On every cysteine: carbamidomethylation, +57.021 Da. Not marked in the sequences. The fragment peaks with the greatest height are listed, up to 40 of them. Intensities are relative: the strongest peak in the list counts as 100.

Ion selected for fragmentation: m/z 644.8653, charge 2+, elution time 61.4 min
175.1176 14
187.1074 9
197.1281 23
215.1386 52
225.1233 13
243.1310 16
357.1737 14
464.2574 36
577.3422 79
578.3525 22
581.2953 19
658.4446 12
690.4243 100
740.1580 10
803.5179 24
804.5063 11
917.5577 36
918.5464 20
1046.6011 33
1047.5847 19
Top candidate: ELENLIIAFAR (prob. 99%)
PTMs: none; Chemical formula: C59H97N15O17; Backbone bonds with an ion: 7 of 10; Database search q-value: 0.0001; Protein match: SET domain-containing protein 3 (set-3, P34318)
Ion assignments: 175.1176 is y1+, 215.1386 is a2+, 225.1233 is b2-H2O+, 243.1310 is b2+, 357.1737 is LEN internal, 464.2574 is y4+, 577.3422 is y5+, 581.2953 is b5-H2O+, 690.4243 is y6+, 803.5179 is y7+, 917.5577 is y8+, 1046.6011 is y9+

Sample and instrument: Taxonomy: Caenorhabditis elegans. The sample: material: embryos; treatment: heat stress (26 °C); extract: GFP-Trap immunoprecipitation. The digesting enzyme was trypsin. Mass spectrometer: Orbitrap Exploris 480. Fragmentation method: HCD.